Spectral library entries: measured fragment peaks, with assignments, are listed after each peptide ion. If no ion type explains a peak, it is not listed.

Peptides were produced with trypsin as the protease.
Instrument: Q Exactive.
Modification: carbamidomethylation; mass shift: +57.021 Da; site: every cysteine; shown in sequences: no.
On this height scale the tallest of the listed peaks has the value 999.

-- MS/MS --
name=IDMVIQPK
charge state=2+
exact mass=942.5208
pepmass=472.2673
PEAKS
m=101.0711;h=78 Q immonium
m=104.0529;h=339 M immonium
m=129.1021;h=216 y1-H2O
m=130.0857;h=63 y1-NH3
m=147.1124;h=168 y1
m=185.1645;h=240 internal VI-CO
m=201.1230;h=375 a2
m=203.1203;h=155 internal MV-CO
m=213.1590;h=234 internal VI
m=219.0792;h=80 internal DM-CO
m=226.1543;h=167 y2-H2O
m=229.1177;h=335 b2
m=231.1155;h=179 internal MV
m=242.1489;h=152 internal IQ
m=244.1650;h=999 y2
m=247.0741;h=176 internal DM
m=341.2187;h=59 internal VIQ
m=344.1994;h=26 internal MVI
m=346.1422;h=295 internal DMV
m=354.2138;h=160 y3-H2O
m=355.1964;h=273 y3-NH3
m=360.1584;h=58 b3
m=372.2237;h=72 y3
m=431.2303;h=26 a4
m=459.2253;h=85 b4
m=485.3070;h=271 y4
m=584.3766;h=180 y5
m=715.4183;h=256 y6
m=830.4424;h=336 y7
Match confidence: 99%

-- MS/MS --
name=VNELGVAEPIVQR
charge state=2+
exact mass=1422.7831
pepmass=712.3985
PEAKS
m=101.0711;h=55 Q immonium
m=175.1186;h=152 y1
m=186.1237;h=30 a2
m=197.0921;h=62 b2-NH3
m=214.1181;h=526 b2
m=216.0988;h=34 internal NE-CO
m=226.0802;h=34 internal NE-H2O
m=244.0920;h=231 internal NE
m=303.1775;h=64 y2
m=310.2109;h=33 internal PIV
m=315.1667;h=54 a3
m=326.1351;h=104 b3-NH3
m=343.1600;h=476 b3
m=357.1774;h=145 internal NEL
m=402.2439;h=48 y3
m=411.2237;h=118 internal AEPI
m=414.1957;h=52 internal NELG
m=439.2187;h=36 b4-NH3
m=456.2366;h=43 b4
m=496.2378;h=103 b5-NH3
m=513.2660;h=54 b5
m=595.3580;h=50 y5-NH3
m=612.3837;h=740 y5
m=741.4218;h=293 y6
m=812.4618;h=961 y7
m=911.5250;h=252 y8
m=968.5510;h=999 y9
m=1081.6373;h=322 y10
m=1210.6653;h=116 y11
Match confidence: 85%
Other contenders: VNELGVAEPLVQR - 15%

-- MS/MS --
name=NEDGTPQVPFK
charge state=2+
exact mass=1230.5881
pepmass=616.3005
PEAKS
m=101.0710;h=42 Q immonium
m=102.0552;h=225 E immonium
m=120.0805;h=135 F immonium
m=129.1022;h=250 y1-H2O
m=130.0859;h=93 y1-NH3
m=147.1125;h=256 y1
m=197.1270;h=36 internal VP
m=216.0971;h=457 a2
m=217.1337;h=55 internal PF-CO
m=226.0824;h=232 b2-H2O
m=226.1179;h=378 internal PQ
m=227.0648;h=118 b2-NH3
m=228.1348;h=30 internal QV
m=244.0930;h=302 b2
m=245.1278;h=144 internal PF
m=294.1797;h=104 y2
m=325.1876;h=291 internal PQV
m=342.0939;h=37 b3-NH3
m=359.1172;h=53 b3
m=373.2204;h=29 y3-H2O
m=391.2329;h=999 y3
m=490.3008;h=155 y4
m=618.3581;h=29 y5
m=715.4121;h=539 y6
m=873.4698;h=57 y8
m=988.5103;h=224 y9
Match confidence: 99%

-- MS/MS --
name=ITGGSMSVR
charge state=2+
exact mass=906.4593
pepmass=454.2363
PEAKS
m=104.0528;h=49 M immonium
m=158.0914;h=25 y1-NH3
m=159.0757;h=64 internal TG
m=169.0960;h=24 internal SV-H2O
m=175.1186;h=216 y1
m=187.1074;h=36 internal SV
m=187.1435;h=368 a2
m=197.1279;h=48 b2-H2O
m=215.1386;h=241 b2
m=257.1609;h=18 y2-NH3
m=344.1921;h=23 y3-NH3
m=361.2178;h=49 y3
m=492.2573;h=23 y4
m=579.2899;h=24 y5
m=636.3120;h=99 y6
m=675.3206;h=20 y7-H2O
m=676.3035;h=39 y7-NH3
m=693.3323;h=999 y7
m=794.3790;h=553 y8
Match confidence: 99%